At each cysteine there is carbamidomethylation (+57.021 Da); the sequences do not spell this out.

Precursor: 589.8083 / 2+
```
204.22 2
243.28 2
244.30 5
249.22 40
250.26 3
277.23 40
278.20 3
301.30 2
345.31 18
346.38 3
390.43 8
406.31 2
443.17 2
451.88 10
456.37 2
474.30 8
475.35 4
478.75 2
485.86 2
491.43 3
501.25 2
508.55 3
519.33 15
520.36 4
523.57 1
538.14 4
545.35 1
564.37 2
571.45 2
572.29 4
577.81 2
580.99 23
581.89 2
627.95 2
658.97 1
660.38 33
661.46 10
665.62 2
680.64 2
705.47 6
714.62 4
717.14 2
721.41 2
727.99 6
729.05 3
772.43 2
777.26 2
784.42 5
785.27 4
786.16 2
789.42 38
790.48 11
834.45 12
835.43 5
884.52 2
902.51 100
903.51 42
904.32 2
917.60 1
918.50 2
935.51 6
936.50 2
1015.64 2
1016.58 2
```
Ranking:
* YLLEWETPK	99%
Molecular formula: C57H83N11O16
Calculated mass: 1177.6019 Da
Matched intensity: 83%
Stretches of unproven order: P8-K9
Annotated peaks: 244.30: y2, 249.22: a2, 277.23: b2, 345.31: y3, 390.43: b3, 451.88: y7++, 474.30: y4, 491.43: a4, 508.55: y8++, 519.33: b4, 520.36: b4 M+1, 580.99: p-H2O++, 660.38: y5, 661.46: y5 M+1, 705.47: b5, 789.42: y6, 790.48: y6 M+1, 834.45: b6, 835.43: b6 M+1, 884.52: y7-H2O, 902.51: y7, 903.51: y7 M+1, 935.51: b7, 936.50: b7 M+1, 1015.64: y8, 1016.58: y8 M+1

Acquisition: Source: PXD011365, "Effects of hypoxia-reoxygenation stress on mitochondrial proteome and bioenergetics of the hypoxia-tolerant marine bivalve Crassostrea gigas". The sample was taken from Magallana gigas. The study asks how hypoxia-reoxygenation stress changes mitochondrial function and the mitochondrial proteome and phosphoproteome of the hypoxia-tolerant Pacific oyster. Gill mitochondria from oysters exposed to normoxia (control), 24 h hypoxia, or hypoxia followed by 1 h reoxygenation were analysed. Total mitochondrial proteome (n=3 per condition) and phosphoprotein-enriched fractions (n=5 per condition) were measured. Conditions of this sample: material: gill mitochondria; extract: phosphoprotein-enriched mitochondrial proteins. Digestion was done with trypsin. Fragments were measured at unit resolution, so match them within 0.5 m/z.